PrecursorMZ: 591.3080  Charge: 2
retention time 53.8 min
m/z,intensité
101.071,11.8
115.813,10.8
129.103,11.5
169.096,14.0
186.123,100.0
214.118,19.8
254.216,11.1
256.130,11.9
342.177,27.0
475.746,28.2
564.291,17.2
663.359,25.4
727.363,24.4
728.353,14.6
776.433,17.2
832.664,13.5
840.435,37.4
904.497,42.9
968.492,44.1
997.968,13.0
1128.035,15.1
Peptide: NVQLYK[+114.0429]M[+15.9949]R 99%
PTMs: a diglycine remnant of ubiquitin on K6 and oxidation on M7 | Theoretical neutral mass: 1180.6023 Da | Share of listed intensity explained: 69% | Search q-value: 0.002 | From protein: Proteasome subunit beta type-2 (PSMB2, P49721) | Organism: Homo sapiens | Measured neutral mass: 1180.601 Da
Marked peaks:
| m/z | ion |
|---|---|
| 564.291 | y3 |
| 727.363 | y4 |
| 840.435 | y5 |
| 968.492 | y6 |
| 214.118 | b2 |
| 342.177 | b3 |
| 663.359 | y4-CH4SO |
| 904.497 | y6-CH4SO |
| 186.123 | a2 |
| 101.071 | Imm-Q |

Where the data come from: Species sampled: Homo sapiens. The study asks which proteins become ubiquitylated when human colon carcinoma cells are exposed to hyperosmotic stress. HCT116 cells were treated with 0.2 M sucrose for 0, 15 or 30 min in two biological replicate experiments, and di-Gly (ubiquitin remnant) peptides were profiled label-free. Urea lysis with bortezomib; ubiquitylated proteins captured with biotinylated TR-TUBE and streptavidin beads, trypsin digestion, K-ε-GG antibody enrichment of di-Gly peptides, SDB/GC desalting; label-free LC-MS/MS on Q Exactive. Experimental condition: strain: HCT116; material: cells; health: colon carcinoma; treatment: untreated; dose: 0 M; time: 0 min; extract: di-Gly peptide enrichment of TUBE-captured ubiquitylated proteins. enzyme=trypsin. These spectra were measured on Q Exactive.